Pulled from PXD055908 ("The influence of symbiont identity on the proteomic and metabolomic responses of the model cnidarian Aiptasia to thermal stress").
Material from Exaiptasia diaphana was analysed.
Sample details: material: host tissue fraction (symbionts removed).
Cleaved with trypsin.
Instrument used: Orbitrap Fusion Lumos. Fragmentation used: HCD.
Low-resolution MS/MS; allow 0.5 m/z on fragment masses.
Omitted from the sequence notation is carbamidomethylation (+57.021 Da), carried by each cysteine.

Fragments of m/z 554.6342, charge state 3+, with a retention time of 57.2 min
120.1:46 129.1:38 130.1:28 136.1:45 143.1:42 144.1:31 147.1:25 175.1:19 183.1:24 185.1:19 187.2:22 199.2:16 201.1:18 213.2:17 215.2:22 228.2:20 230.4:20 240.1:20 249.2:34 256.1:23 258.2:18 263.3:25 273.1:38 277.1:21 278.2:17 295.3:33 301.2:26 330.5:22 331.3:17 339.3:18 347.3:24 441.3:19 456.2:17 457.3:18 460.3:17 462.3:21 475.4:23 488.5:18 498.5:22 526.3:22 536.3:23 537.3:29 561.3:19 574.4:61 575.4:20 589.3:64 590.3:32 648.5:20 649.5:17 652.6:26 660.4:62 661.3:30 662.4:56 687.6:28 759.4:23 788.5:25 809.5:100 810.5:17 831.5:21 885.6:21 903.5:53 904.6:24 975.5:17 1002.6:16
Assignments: 147.1 y1 +K, 347.3 y3 +SL, 475.4 y4 +Q, 574.4 y5 +V, 687.6 y6 +I, 788.5 y7 +T, 903.5 y8 +D, 1002.6 y9 +V, 537.3 y10++ +A, 460.3 b4, 589.3 b5 +E, 295.3 b5++, 660.4 b6 +A, 759.4 b7 +V, 975.5 b9 +DT, 488.5 b9++, 457.3 y4-H2O, 561.3 a5, 129.1 a1 or y1-H2O, 575.4 y5 isotope, 590.3 b5 isotope, 661.3 b6 isotope, 904.6 y8 isotope
Best candidate: RGVM(ox)EAVDTIVQSLK 99%
Modified residues: oxidation on M4
Molecular formula: C70H124N20O24S
Precursor error: -0.6 ppm
Bond coverage: 10 of 14
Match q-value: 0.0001
From protein: Heat shock protein 60 (A0A913XXE1)
Species: Exaiptasia diaphana
Neutral mass: 1660.881 Da
Residues the ladder does not order: R1-M4, S13-L14